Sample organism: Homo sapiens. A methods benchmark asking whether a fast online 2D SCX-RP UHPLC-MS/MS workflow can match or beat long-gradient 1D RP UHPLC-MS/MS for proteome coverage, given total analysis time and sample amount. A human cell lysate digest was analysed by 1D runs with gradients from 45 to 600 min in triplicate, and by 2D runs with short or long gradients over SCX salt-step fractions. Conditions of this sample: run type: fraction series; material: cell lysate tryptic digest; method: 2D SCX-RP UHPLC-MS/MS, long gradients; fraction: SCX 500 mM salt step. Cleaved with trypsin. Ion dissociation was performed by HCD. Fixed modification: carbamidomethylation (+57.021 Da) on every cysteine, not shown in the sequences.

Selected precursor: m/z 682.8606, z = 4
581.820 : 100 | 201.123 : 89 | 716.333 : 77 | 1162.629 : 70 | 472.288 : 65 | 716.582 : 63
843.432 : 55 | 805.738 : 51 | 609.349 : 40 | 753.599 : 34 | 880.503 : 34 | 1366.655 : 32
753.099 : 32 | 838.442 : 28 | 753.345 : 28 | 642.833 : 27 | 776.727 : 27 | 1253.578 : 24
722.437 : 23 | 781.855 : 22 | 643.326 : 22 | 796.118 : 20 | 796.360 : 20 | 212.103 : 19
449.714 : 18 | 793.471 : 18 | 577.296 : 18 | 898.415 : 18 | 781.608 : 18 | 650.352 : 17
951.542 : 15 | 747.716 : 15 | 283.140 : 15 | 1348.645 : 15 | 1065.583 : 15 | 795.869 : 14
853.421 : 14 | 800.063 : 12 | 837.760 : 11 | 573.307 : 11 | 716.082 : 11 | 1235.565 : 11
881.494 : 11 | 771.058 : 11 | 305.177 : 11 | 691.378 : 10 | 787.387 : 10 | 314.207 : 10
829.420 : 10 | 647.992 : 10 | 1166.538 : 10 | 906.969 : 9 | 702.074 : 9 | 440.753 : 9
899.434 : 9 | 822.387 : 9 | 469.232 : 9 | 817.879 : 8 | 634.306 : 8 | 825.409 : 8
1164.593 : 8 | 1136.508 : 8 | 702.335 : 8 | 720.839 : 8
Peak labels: 472.288 [y4] | 609.349 [y5] | 305.177 [y5++] | 722.437 [y6] | 793.471 [y7] | 880.503 [y8] | 440.753 [y8++] | 951.542 [y9] | 1065.583 [y10] | 1162.629 [y11] | 581.820 [y11++] | 838.442 [y16++] | 906.969 [y17++] | 747.716 [y21+++] | 1164.593 [y22++] | 776.727 [y22+++] | 805.738 [y23+++] | 843.432 [y24+++] | 201.123 [b2] | 314.207 [b3] | 573.307 [y11-NH3++] | 899.434 [b9-NH3] | 212.103 [internal PN] | 283.140 [internal PNA]
Suggested sequence: TVLSSSLNNHPQ(deam)TSVPNASALHPSLR
Reliability: 0.95
Monoisotopic mass: 2727.3940 Da
Explained intensity: 51%
Species: Homo sapiens
Neutral mass: 2727.413 Da
Order not fixed by the main ion series: T1-V2, S6-N9, P11-V15, P23-R26